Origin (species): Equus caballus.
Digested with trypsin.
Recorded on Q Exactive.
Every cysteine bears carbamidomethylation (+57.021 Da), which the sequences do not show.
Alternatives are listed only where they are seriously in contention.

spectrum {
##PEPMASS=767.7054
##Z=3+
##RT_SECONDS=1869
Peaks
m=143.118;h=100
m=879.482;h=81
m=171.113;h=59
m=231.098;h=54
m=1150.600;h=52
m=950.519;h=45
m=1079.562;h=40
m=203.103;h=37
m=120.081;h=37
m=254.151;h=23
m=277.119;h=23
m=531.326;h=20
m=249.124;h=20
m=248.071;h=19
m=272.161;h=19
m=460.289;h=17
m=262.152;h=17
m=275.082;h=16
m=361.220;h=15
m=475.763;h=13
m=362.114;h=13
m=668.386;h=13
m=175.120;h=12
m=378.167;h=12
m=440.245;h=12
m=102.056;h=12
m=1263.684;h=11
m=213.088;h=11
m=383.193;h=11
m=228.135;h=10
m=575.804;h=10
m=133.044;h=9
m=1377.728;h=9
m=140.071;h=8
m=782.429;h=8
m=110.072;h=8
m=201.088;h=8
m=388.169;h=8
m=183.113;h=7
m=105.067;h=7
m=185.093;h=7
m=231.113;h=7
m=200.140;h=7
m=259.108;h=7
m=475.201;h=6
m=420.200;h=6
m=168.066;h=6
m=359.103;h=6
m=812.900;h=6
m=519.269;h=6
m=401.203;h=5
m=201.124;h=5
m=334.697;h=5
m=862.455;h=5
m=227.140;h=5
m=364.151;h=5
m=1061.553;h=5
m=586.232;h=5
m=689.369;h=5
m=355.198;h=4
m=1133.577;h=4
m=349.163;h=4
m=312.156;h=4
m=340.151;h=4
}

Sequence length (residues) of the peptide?
The peptide has 21 residues.

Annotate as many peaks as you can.
y1 +R (175.120), y2 +S (262.152), y3 +V (361.220), y4 +V (460.289), y5 +A (531.326), y6 +H (668.386), y6^2 (334.697), y7 +N (782.429), y8 +P (879.482), y8^2 (440.245), y9 +A (950.519), y9^2 (475.763), y10 +E (1079.562), y11 +A (1150.600), y11^2 (575.804), y12 +L (1263.684), y13 +N (1377.728), y13^2 (689.369), y15^2 +SC (812.900), b2 +AV (171.113), b3 +T (272.161), b4 +E (401.203), y8-17 (862.455), y10-18 (1061.553), y11-17 (1133.577), b3-18 (254.151), b4-18 (383.193), a2 (143.118), internal VT-18 (183.113), internal NL-28 (200.140), internal AE (201.088), internal VT (201.124), internal TE-28 (203.103), internal TE-18 (213.088), internal NL (228.135), internal TE (231.098), internal SC (248.071), internal EF-28 (249.124), internal EF-18 (259.108), internal CN (275.082), internal EF (277.119), internal PNH (349.163), internal SCN (362.114), internal FES (364.151), internal TEF (378.167), internal CNL (388.169), internal APNH (420.200), internal SCNL (475.201), internal PNHAV (519.269), imm(E) (102.056), imm(H) (110.072), imm(F) (120.081), imm(C(cam)) (133.044)

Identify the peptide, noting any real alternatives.
AVTEFESCNLAEAPNHAVVSR (near certain)

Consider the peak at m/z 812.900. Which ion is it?
At m/z 812.900: y15^2, corresponding to the last 15 residues (SCNLAEAPNHAVVSR), charge 2+.

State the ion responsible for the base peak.
m/z: 143.118 | Ion: a2 | Description: the first 2 residues (AV), charge 1+, minus CO